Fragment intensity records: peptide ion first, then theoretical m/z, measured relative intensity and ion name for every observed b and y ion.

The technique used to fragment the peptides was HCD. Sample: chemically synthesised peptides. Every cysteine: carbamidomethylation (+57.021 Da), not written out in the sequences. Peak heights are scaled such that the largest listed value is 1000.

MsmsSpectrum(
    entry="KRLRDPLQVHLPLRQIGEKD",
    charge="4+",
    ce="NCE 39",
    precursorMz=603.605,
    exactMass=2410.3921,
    peaks=[
    (134.045, 349, "y1"),
    (256.161, 70, "b6+++"),
    (262.140, 302, "y2"),
    (277.698, 93, "b4++"),
    (285.203, 23, "b2"),
    (335.211, 1000, "b5++"),
    (383.738, 23, "b6++"),
    (415.251, 47, "b10+++"),
    (440.280, 116, "b7++"),
    (448.204, 47, "y4"),
    (504.309, 558, "b8++"),
    (528.296, 70, "y9++"),
    (553.843, 488, "b9++"),
    (575.025, 209, "b14+++"),
    (617.711, 47, "b15+++"),
    (622.373, 651, "b10++"),
    (669.415, 163, "b5"),
    (674.413, 163, "b17+++"),
    (678.915, 186, "b11++"),
    (717.427, 326, "b18+++"),
    (727.441, 47, "b12++"),
    (766.468, 186, "b6"),
    (879.552, 47, "b7"),
    (1055.584, 186, "y9")
]
)

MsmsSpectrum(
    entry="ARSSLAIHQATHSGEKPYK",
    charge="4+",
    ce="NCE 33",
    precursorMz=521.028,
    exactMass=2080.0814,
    peaks=[
    (147.113, 243, "y1"),
    (310.176, 81, "y2"),
    (402.210, 81, "b4"),
    (404.714, 135, "y7++"),
    (407.229, 406, "y3"),
    (418.741, 297, "b8++"),
    (425.230, 243, "b12+++"),
    (454.241, 135, "b13+++"),
    (461.565, 406, "y12+++"),
    (473.243, 216, "y8++"),
    (482.770, 351, "b9++"),
    (499.260, 135, "y13+++"),
    (515.294, 216, "b5"),
    (518.288, 324, "b10++"),
    (523.767, 27, "y9++"),
    (535.324, 135, "y4"),
    (558.961, 162, "b16+++"),
    (559.285, 189, "y10++"),
    (568.812, 297, "b11++"),
    (586.331, 1000, "b6"),
    (591.311, 135, "b17+++"),
    (618.655, 27, "y17+++"),
    (623.315, 297, "y11++"),
    (637.342, 81, "b12++"),
    (645.666, 243, "b18+++"),
    (664.366, 54, "y5"),
    (691.844, 487, "y12++"),
    (699.415, 919, "b7"),
    (721.388, 270, "y6"),
    (748.386, 81, "y13++"),
    (773.890, 135, "b15++"),
    (808.420, 432, "y7"),
    (836.474, 135, "b8"),
    (837.937, 135, "b16++"),
    (945.479, 54, "y8"),
    (1046.526, 54, "y9"),
    (1117.564, 54, "y10"),
    (1245.622, 27, "y11"),
    (1495.765, 27, "y13")
]
)

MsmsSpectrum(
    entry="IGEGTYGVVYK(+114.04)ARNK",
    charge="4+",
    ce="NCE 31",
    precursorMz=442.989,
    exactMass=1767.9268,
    peaks=[
    (147.113, 60, "y1"),
    (171.113, 40, "b2"),
    (261.156, 40, "y2"),
    (300.155, 40, "b3"),
    (331.526, 30, "y7+++"),
    (357.177, 30, "b4"),
    (365.720, 110, "y5++"),
    (417.257, 50, "y3"),
    (447.251, 700, "y6++"),
    (458.225, 90, "b5"),
    (488.294, 260, "y4"),
    (496.785, 1000, "y7++"),
    (546.320, 190, "y8++"),
    (574.830, 720, "y9++"),
    (621.288, 10, "b6"),
    (656.362, 120, "y10++"),
    (678.309, 40, "b7"),
    (706.886, 20, "y11++"),
    (730.432, 220, "y5"),
    (735.397, 80, "y12++"),
    (893.495, 230, "y6"),
    (992.564, 80, "y7")
]
)

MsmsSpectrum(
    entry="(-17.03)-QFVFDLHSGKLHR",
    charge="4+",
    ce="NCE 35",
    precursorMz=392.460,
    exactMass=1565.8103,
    peaks=[
    (156.593, 60, "y2++"),
    (175.119, 490, "y1"),
    (204.131, 10, "y5+++"),
    (213.135, 70, "y3++"),
    (259.108, 90, "b2"),
    (277.182, 30, "y4++"),
    (278.828, 190, "y7+++"),
    (305.693, 50, "y5++"),
    (312.178, 350, "y2"),
    (316.523, 110, "y8+++"),
    (349.209, 260, "y6++"),
    (354.865, 100, "y9+++"),
    (358.176, 30, "b3"),
    (403.888, 140, "y10+++"),
    (417.738, 1000, "y7++"),
    (425.262, 330, "y3"),
    (474.280, 340, "y8++"),
    (531.794, 610, "y9++"),
    (553.357, 70, "y4"),
    (605.328, 260, "y10++"),
    (610.378, 370, "y5"),
    (697.410, 970, "y6"),
    (834.469, 120, "y7"),
    (947.553, 10, "y8")
]
)

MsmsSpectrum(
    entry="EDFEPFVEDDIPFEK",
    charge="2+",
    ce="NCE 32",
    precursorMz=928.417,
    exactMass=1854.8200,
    peaks=[
    (147.113, 70, "y1"),
    (245.077, 470, "b2"),
    (276.155, 100, "y2"),
    (392.145, 180, "b3"),
    (423.224, 60, "y3"),
    (520.277, 1000, "y4"),
    (521.188, 50, "b4"),
    (618.241, 10, "b5"),
    (633.361, 140, "y5"),
    (668.327, 110, "y11++"),
    (748.388, 60, "y6"),
    (863.415, 80, "y7"),
    (992.457, 160, "y8"),
    (1091.526, 130, "y9"),
    (1238.594, 50, "y10"),
    (1335.647, 280, "y11"),
    (1464.689, 10, "y12")
]
)

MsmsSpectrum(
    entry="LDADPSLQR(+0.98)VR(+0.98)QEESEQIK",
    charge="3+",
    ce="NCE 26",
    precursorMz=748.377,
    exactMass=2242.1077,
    peaks=[
    (147.113, 50, "y1"),
    (229.118, 290, "b2"),
    (300.155, 90, "b3"),
    (415.182, 270, "b4"),
    (574.283, 40, "y9++"),
    (623.817, 20, "y10++"),
    (702.360, 30, "y11++"),
    (712.351, 30, "b7"),
    (733.373, 10, "y6"),
    (766.389, 80, "y12++"),
    (822.931, 30, "y13++"),
    (866.447, 70, "y14++"),
    (914.974, 1000, "y15++"),
    (972.487, 140, "y16++"),
    (990.474, 50, "y8"),
    (1008.006, 270, "y17++"),
    (1065.519, 150, "y18++")
]
)

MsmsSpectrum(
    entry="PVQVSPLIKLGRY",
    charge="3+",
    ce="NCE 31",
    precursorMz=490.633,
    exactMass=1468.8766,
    peaks=[
    (182.081, 113, "y1"),
    (197.128, 680, "b2"),
    (318.695, 206, "y5++"),
    (325.187, 423, "b3"),
    (338.182, 21, "y2"),
    (375.237, 93, "y6++"),
    (395.204, 392, "y3"),
    (424.255, 113, "b4"),
    (431.779, 41, "y7++"),
    (480.305, 701, "y8++"),
    (508.288, 763, "y4"),
    (511.287, 206, "b5"),
    (523.821, 629, "y9++"),
    (538.347, 41, "b10++"),
    (573.356, 485, "y10++"),
    (608.340, 52, "b6"),
    (636.383, 701, "y5"),
    (637.385, 1000, "y11++"),
    (686.919, 340, "y12++"),
    (721.424, 144, "b7"),
    (749.467, 247, "y6"),
    (834.508, 31, "b8"),
    (862.551, 62, "y7"),
    (959.604, 289, "y8"),
    (1046.636, 278, "y9"),
    (1145.704, 93, "y10")
]
)